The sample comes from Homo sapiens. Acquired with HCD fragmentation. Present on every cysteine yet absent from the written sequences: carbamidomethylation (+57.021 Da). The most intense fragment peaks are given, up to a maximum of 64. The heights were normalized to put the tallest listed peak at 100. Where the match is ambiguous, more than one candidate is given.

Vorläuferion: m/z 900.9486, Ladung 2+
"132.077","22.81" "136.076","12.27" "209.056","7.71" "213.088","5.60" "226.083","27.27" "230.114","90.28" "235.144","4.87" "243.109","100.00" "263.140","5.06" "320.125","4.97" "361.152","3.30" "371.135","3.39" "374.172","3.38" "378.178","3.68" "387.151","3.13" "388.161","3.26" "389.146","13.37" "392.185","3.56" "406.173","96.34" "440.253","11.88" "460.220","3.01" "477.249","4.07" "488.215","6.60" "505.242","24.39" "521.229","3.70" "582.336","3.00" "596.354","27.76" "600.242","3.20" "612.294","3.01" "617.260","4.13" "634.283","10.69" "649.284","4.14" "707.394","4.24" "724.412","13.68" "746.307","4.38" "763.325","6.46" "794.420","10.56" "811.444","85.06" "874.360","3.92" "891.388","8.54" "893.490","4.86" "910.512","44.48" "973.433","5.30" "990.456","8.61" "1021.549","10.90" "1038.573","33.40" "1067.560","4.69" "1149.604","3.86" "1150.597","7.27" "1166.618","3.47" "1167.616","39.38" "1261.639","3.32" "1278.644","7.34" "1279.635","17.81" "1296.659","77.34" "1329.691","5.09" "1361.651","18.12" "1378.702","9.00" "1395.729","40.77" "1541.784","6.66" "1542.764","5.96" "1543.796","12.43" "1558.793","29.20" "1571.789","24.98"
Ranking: {"NQYVEEQVSQRPLPN": "99%"}
Mass error: +1.3 ppm
Explained intensity: 92%
Taxon: Homo sapiens
Observed mass: 1799.883 Da
Explained peaks: 136.076 [Imm-Y] | 213.088 [y2-17] | 226.083 [b2-17] | 230.114 [y2] | 235.144 [internal YV-28] | 243.109 [b2] | 263.140 [internal YV] | 374.172 [internal YVE-18] | 378.178 [a3] | 387.151 [internal EEQ] | 388.161 [b3-18] | 389.146 [b3-17] | 392.185 [internal YVE] | 406.173 [b3] | 440.253 [y4] | 477.249 [a4] | 488.215 [b4-17] | 505.242 [b4] | 521.229 [internal YVEE] | 596.354 [y5] | 617.260 [b5-17] | 634.283 [b5] | 724.412 [y6] | 746.307 [b6-17] | 763.325 [b6] | 794.420 [y7-17] | 811.444 [y7] | 874.360 [b7-17] | 891.388 [b7] | 893.490 [y8-17] | 910.512 [y8] | 973.433 [b8-17] | 990.456 [b8] | 1021.549 [y9-17] | 1038.573 [y9] | 1149.604 [y10-18] | 1150.597 [y10-17] | 1167.616 [y10] | 1278.644 [y11-18] | 1279.635 [y11-17] | 1296.659 [y11] | 1361.651 [b11] | 1378.702 [y12-17] | 1395.729 [y12] | 1543.796 [a13] | 1558.793 [y13] | 1571.789 [b13]